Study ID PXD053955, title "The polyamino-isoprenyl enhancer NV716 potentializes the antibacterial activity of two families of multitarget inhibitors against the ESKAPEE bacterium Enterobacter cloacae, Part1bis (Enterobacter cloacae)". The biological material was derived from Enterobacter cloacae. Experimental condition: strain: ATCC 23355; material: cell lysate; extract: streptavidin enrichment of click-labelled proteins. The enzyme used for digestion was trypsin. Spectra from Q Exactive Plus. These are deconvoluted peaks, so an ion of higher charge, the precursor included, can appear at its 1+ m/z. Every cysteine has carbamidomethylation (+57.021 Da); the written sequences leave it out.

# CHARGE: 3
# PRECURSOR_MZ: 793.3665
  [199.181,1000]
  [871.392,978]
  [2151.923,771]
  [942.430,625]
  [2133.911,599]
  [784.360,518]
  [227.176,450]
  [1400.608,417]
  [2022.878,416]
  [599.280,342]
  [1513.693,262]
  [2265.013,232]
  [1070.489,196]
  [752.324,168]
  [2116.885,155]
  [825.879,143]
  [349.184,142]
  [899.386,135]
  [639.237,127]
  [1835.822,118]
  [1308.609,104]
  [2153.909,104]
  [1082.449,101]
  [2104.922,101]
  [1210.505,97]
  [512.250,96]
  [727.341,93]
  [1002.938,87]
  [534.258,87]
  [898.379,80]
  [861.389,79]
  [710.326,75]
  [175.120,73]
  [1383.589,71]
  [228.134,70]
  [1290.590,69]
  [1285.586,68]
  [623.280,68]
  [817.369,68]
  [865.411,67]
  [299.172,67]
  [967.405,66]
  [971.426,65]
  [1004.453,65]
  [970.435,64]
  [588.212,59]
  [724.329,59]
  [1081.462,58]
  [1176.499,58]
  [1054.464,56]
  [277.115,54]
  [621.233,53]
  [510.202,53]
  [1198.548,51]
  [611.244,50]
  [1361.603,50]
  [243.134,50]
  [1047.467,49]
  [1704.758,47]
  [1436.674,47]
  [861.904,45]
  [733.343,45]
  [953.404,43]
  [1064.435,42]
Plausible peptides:
1. LLEGEDAHLS(fo)SQQASGQSYSSR	75%
2. LLEGEDAHLSS(fo)QQASGQSYSSR	15%
Protein: Keratin, type I cytoskeletal 16 (KRT16, P08779)
Precursor neutral mass: 2377.078 Da
Identified fragments, assuming the first:
| m/z | ion |
|---|---|
| 199.181 | a(2) |
| 871.392 | y(8) |
| 2151.923 | y(20) |
| 942.430 | y(9) |
| 2133.911 | y(20)-H2O |
| 784.360 | y(7) |
| 227.176 | b(2) |
| 1400.608 | y(13) |
| 2022.878 | y(19) |
| 599.280 | y(5) |
| 1513.693 | y(14) |
| 2265.013 | y(21) |
| 1070.489 | y(10) |
| 825.879 | y(15)++ |
| 349.184 | y(3) |
| 1308.609 | b(12) |
| 512.250 | y(4) |
| 727.341 | y(6) |
| 1002.938 | y(19)-H2O++ |
| 175.120 | y(1) |
| 1383.589 | y(13)-NH3 |
| 1290.590 | b(12)-H2O |
| 1285.586 | y(12) |
| 865.411 | b(8) |
| 1198.548 | y(11) |
| 243.134 | internal LE |
| 1704.758 | y(16)-NH3 |
| 1436.674 | b(13) |